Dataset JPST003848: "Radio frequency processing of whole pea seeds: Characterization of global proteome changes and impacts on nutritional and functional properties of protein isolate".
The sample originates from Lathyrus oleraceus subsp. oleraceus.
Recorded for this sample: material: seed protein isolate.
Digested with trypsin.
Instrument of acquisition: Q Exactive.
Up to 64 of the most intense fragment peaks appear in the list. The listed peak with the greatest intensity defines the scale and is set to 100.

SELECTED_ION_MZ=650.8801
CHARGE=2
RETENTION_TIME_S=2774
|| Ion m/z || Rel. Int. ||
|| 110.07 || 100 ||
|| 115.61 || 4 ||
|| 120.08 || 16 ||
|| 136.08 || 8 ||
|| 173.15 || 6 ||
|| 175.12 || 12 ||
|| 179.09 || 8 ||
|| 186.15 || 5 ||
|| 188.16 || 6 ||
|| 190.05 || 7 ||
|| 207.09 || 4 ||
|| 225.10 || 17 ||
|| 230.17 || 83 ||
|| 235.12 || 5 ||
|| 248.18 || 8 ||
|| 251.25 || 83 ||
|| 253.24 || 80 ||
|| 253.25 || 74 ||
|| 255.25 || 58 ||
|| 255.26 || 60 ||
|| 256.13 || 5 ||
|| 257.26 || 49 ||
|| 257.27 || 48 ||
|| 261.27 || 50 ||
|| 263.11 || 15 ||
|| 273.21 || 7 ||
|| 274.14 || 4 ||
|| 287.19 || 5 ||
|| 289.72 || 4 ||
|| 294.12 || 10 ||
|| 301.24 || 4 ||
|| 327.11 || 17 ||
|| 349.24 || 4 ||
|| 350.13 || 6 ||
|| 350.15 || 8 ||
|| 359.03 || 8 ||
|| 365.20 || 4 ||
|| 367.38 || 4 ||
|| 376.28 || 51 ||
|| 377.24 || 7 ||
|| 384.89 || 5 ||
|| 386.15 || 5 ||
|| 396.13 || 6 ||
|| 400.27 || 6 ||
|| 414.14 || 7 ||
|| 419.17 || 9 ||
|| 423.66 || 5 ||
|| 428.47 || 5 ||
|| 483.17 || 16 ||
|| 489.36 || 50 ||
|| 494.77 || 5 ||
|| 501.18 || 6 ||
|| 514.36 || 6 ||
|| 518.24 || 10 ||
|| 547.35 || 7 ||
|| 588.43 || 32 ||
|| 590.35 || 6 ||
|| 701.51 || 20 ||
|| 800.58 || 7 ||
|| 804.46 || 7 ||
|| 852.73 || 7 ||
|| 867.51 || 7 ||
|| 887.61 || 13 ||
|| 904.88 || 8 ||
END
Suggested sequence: (+42.01)-M(+15.99)HSSVLVLK(+229.16) - confident, 99%
Modified residues: acetylation on the N-terminus, oxidation on M1 and a TMT 6/10/11-plex tag on K9
Calculated mass: 1299.7423 Da
Matched intensity: 38%
Bond coverage: 8 of 8
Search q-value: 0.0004
Protein's organism: Pisum sativum
Residues the ladder does not order: none
Peak labels: 376.28 [y1], 489.36 [y2], 588.43 [y3], 701.51 [y4], 800.58 [y5], 887.61 [y6], 190.05 [b1], 327.11 [b2], 414.14 [b3], 501.18 [b4], 547.35 [y8-H2O++], 263.11 [b2-CH4SO], 350.15 [b3-CH4SO], 396.13 [b3-H2O], 483.17 [b4-H2O], 386.15 [a3], 256.13 [int SSV-H2O], 274.14 [int SSV], 110.07 [imm(H)], 230.17 [intact tag]